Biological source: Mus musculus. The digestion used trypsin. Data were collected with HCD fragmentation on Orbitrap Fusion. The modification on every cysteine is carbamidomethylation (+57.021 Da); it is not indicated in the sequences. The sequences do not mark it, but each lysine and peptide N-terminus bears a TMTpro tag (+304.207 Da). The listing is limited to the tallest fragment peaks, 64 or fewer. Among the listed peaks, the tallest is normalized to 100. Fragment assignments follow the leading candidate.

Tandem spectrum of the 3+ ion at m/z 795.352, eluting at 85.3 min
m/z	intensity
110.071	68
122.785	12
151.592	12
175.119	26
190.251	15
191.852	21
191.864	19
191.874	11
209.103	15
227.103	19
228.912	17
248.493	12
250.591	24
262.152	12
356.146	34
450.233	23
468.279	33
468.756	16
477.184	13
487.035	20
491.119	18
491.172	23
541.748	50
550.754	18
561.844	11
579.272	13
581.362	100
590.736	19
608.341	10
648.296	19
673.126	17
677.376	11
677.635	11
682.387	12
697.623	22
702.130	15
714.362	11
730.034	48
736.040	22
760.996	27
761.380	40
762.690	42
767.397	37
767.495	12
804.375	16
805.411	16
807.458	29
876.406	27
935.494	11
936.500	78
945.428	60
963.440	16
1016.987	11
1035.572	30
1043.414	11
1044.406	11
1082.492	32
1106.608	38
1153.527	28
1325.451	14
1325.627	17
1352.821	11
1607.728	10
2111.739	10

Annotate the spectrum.
imm(H): 110.071
y1: 175.119
AH internal: 209.103
PE internal: 227.103
y2: 262.152
PEE internal: 356.146
y4: 450.233
b1: 468.279
y5: 579.272
b2: 581.362
y10-H3PO4++: 590.736
y6-H3PO4: 648.296
b10-H3PO4++: 714.362
y7-H3PO4: 761.380
precursor-H3PO4+++: 762.690
b4: 807.458
y8-H3PO4: 876.406
b5: 936.500
b6: 1035.572
y9-H3PO4: 1043.414
b7: 1106.608

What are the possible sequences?
YLPEEVAHS(+79.97)DIS(+79.97)ETSSR
Assignment confidence: 0.99
Close rivals: none

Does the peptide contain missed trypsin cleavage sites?
No.

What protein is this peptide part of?
Glutamate receptor ionotropic, NMDA 2A (Grin2a, P35436), residues 1051 to 1067.

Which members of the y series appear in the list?
y1, y2, y4 and y5.